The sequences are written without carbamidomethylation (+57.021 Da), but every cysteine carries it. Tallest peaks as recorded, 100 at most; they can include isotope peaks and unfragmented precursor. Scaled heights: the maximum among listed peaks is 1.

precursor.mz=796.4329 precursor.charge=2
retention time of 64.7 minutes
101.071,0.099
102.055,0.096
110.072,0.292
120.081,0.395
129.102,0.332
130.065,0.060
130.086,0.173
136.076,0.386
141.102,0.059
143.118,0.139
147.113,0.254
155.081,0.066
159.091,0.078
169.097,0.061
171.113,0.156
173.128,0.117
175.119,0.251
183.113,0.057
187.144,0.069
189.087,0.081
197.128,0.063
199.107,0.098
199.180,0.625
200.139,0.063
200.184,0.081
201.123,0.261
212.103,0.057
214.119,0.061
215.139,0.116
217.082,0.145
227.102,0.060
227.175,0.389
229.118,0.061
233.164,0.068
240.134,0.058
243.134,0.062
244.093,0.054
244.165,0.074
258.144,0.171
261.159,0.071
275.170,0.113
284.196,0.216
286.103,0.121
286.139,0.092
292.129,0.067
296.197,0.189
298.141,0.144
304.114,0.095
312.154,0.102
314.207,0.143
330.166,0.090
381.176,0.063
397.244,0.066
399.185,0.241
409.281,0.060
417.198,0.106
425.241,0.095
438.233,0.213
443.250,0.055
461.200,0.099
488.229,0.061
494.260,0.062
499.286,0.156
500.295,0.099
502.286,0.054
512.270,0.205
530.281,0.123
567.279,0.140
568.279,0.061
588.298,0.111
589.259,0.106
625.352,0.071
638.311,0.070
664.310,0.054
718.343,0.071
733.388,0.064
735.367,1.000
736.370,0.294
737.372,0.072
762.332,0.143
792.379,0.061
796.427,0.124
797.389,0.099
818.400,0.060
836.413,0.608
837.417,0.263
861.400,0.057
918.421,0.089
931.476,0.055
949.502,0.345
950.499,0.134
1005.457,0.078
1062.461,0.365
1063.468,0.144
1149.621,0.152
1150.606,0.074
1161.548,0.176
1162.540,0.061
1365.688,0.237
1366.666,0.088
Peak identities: 147.113 y_1 +K, 275.170 y_2 +Q, 438.233 y_3 +Y, 567.279 y_4 +E, 638.311 y_5 +A, 735.367 y_6 +P, 836.413 y_7 +T, 949.502 y_8 +L, 1149.621 y_10 +SL, 1365.688 y_12 +SE, 227.175 b_2 +IL, 314.207 b_3 +S, 443.250 b_4 +E, 530.281 b_5 +S, 129.102 y_1-H2O, 130.086 y_1-NH3, 258.144 y_2-NH3, 718.343 y_6-NH3, 818.400 y_7-H2O, 296.197 b_3-H2O, 425.241 b_4-H2O, 512.270 b_5-H2O, 625.352 b_6-H2O, 199.180 a_2, 502.286 a_5, 796.427 precursor(2+), 141.102 PA-CO internal, 169.097 PA internal, 171.113 TP-CO internal, 173.128 LS-CO internal, 183.113 LS-H2O internal, 187.144 LT-CO internal, 189.087 SE-CO internal, 197.128 LT-H2O internal, 199.107 TP internal, 201.123 LS internal, 215.139 LT internal, 217.082 SE internal, 286.103 SES-H2O internal, 292.129 YQ internal, 298.141 PAE internal, 304.114 SES internal, 312.154 LSE-H2O internal, 330.166 LSE internal, 399.185 TPAE internal, 417.198 LSES internal, 461.200 PAEY internal, 589.259 PAEYQ internal, 101.071 imm Q, 102.055 imm E, 136.076 imm Y, 200.184 a_2 isotope, 568.279 y_4 isotope, 736.370 y_6 isotope, 737.372 y_6 2nd isotope, 837.417 y_7 isotope, 950.499 y_8 isotope
Candidate sequences:
#1 ILSESLLTPAEYQK, 99%
Molecular formula: C72H118N16O24 | Error: +0.5 ppm | Explained intensity: 69% | Backbone bonds with an ion: 12 of 13 | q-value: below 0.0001 | Protein match: Protein GREB1 (GREB1, Q4ZG55) | Position in protein: 572-585 | Species: Homo sapiens | Order not shown by the fragments: none

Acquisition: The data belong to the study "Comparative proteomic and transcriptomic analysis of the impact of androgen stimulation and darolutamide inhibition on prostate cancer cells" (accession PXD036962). The analysed material came from Homo sapiens. Experimental condition: strain: VCaP; material: prostate cancer cell line. Cleaved with trypsin. Instrument: Q Exactive Plus; fragmentation: HCD.